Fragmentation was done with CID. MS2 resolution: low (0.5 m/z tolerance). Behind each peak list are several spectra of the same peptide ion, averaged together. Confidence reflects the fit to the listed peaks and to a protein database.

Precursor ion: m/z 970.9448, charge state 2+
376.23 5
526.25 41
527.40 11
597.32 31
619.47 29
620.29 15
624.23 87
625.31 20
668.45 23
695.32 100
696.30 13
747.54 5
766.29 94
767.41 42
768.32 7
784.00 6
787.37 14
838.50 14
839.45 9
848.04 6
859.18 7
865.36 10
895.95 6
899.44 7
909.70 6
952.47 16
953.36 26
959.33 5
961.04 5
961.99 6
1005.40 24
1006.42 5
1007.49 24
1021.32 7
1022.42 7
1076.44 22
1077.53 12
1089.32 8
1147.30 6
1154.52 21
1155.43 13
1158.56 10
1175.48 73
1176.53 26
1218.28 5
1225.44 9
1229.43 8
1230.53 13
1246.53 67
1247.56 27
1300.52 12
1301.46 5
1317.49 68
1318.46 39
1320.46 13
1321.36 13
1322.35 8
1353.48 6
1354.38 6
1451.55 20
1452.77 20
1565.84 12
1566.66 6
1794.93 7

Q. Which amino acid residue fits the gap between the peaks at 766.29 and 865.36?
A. The two peaks differ by 99.07; this matches valine (V), residue mass 99.07.

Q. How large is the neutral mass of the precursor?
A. Using (m/z − 1.00728) × 2, the mass is 1939.875 Da.

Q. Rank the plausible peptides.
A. M[Oxidation]VENPEAFAAVAAPAS[Phospho]AAK [0.99]

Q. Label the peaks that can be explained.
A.
695.32 y7
766.29 y8
624.23 y6
1175.48 b11
1317.49 b13
1246.53 b12
526.25 y6-H3PO4
1318.46 b13 isotope
597.32 y7-H3PO4
1247.56 b12 isotope
1176.53 b11 isotope
1007.49 y11
1005.40 b9
668.45 y8-H3PO4
1076.44 b10
1154.52 y12
625.31 y6 isotope
1451.55 y15
838.50 y10-H3PO4
787.37 b7
696.30 y7 isotope
1155.43 y12 isotope
1300.52 b13-NH3
1565.84 y16
1077.53 b10 isotope
527.40 y6-H3PO4 isotope
1158.56 b11-NH3
865.36 y9
839.45 y10-H3PO4 isotope
1225.44 y13
1229.43 b12-NH3
1794.93 b18
1566.66 y16 isotope
848.04 y17++
961.99 precursor-H2O++
376.23 b3
1006.42 b9 isotope
1301.46 b13-NH3 isotope

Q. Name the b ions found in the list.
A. b3, b7, b9, b10, b11, b12, b13 and b18.